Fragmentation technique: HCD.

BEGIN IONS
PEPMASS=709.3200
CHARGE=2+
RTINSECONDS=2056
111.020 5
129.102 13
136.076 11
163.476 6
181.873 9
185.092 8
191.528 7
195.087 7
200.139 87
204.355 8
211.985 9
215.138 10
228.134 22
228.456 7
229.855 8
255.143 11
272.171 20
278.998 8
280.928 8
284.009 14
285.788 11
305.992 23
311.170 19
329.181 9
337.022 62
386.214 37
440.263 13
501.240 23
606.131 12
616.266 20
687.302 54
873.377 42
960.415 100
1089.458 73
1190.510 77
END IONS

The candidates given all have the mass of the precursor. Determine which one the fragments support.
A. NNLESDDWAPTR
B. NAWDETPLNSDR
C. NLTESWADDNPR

C, NLTESWADDNPR.

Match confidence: confident
Annotation: a2 at 200.139; internal LT at 215.138; b2 at 228.134; y2-NH3 at 255.143; y2 at 272.171; b3-H2O at 311.170; b3 at 329.181; y3 at 386.214; y4 at 501.240; y5 at 616.266; y6 at 687.302; y7 at 873.377; y8 at 960.415; y9 at 1089.458; y10 at 1190.510